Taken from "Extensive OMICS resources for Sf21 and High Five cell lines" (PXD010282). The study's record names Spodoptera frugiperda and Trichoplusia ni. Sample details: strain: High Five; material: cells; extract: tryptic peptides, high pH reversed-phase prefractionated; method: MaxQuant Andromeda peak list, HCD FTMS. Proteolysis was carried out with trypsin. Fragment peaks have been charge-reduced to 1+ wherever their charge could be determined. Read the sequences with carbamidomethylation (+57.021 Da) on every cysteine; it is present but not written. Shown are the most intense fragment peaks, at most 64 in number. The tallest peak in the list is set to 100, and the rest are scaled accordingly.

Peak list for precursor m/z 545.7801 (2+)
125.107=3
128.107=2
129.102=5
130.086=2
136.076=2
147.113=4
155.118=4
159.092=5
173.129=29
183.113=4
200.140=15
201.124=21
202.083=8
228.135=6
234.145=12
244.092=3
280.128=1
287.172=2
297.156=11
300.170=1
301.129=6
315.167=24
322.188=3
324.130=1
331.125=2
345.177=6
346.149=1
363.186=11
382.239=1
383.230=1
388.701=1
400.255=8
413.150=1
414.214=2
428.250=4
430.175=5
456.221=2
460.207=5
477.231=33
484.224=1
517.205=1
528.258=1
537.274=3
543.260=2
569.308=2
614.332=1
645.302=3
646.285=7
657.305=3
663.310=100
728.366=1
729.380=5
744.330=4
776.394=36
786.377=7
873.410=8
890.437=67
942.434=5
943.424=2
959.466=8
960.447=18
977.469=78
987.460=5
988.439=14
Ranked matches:
1) LSNIWNESK	firm
Modifications: none
Elemental formula: C48H75N13O16
Calculated mass: 1089.5455 Da
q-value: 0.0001
Labelled peaks:
y1-H2O	129.102
y1-NH3	130.086
y1	147.113
imm. W	159.092
a2	173.129
b2-H2O	183.113
internal-NI-CO	200.140
b2	201.124
internal-SN	202.083
internal-NI	228.135
y2	234.145
internal-NE	244.092
a3	287.172
b3-H2O	297.156
internal-IW	300.170
internal-WN	301.129
b3	315.167
internal-NES	331.125
y3-H2O	345.177
y3	363.186
y6++	388.701
a4	400.255
internal-NIW	414.214
b4	428.250
internal-WNE	430.175
y4-NH3	460.207
y4	477.231
internal-WNES	517.205
internal-NIWN	528.258
internal-IWNE	543.260
b5	614.332
y5-H2O	645.302
y5-NH3	646.285
y5	663.310
y6	776.394
y7-NH3	873.410
y7	890.437
y8-H2O	959.466
y8-NH3	960.447
y8	977.469